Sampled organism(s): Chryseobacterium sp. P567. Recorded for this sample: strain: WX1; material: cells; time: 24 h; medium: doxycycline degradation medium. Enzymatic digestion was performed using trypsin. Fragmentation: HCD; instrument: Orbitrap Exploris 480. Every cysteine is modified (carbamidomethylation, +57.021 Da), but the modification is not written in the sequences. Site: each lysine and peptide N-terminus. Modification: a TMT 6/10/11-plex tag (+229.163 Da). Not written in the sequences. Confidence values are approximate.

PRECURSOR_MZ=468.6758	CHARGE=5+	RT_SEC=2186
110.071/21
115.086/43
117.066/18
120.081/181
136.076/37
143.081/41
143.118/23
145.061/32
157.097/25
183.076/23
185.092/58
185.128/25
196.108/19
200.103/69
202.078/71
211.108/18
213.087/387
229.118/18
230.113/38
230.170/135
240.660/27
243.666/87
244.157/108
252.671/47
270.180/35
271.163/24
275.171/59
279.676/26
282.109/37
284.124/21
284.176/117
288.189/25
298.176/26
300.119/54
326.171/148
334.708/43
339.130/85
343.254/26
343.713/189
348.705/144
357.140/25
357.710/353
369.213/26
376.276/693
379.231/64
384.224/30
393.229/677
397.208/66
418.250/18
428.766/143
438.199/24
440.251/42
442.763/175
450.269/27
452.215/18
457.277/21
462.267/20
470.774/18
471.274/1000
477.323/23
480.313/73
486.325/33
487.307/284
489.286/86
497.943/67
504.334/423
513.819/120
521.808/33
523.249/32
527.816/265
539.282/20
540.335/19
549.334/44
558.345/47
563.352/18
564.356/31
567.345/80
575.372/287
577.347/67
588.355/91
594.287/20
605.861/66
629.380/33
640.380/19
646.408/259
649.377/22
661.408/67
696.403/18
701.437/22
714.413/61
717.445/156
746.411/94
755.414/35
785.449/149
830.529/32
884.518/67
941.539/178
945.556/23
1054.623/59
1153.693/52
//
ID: LHSFAVGLVGSPDLAAAQK [99%]
Modifications: only the fixed ones | Elemental formula: C101[13C]8H177N25[15N]2O29 | Calculated mass: 2338.3415 Da | Share of listed intensity explained: 82%
Ion assignments: H immonium at 110.071, int(AA-28) at 115.086, int(GS-28) at 117.066, F immonium at 120.081, int(AA) at 143.081, int(GS) at 145.061, int(VG) at 157.097, int(SP) at 185.092, int(LA) at 185.128, int(AQ) at 200.103, int(PD) at 213.087, int(DL) at 229.118, cleaved tag at 230.170, b2^2 at 240.660, y2-17^2 at 244.157, y2^2 at 252.671, int(VGL) at 270.180, b3-18^2 at 275.171, y3-17^2 at 279.676, int(SPD-18) at 282.109, b3^2 at 284.176, y3^2 at 288.189, int(SPD) at 300.119, int(PDL) at 326.171, b1 at 343.254, b4-18^2 at 348.705, int(GSPD) at 357.140, b4^2 at 357.710, y1 at 376.276, b5-18^2 at 384.224, b5^2 at 393.229, int(PDLA) at 397.208, b6^2 at 442.763, b7-18^2 at 462.267, b7^2 at 471.274, b2 at 480.313, y2-18 at 486.325, y2-17 at 487.307, y2 at 504.334, y8^2 at 521.808, b8^2 at 527.816, int(PDLAAA) at 539.282, b3-18 at 549.334, y3-17 at 558.345, b3 at 567.345, y3 at 575.372, b9^2 at 577.347, b10^2 at 605.861, y4-17 at 629.380, y4 at 646.408, b11^2 at 649.377, b4-18 at 696.403, b4 at 714.413, y5 at 717.445, b13-18^2 at 746.411, b13^2 at 755.414, b5 at 785.449, y6 at 830.529, b6 at 884.518, b7 at 941.539, y7 at 945.556, b8 at 1054.623, b9 at 1153.693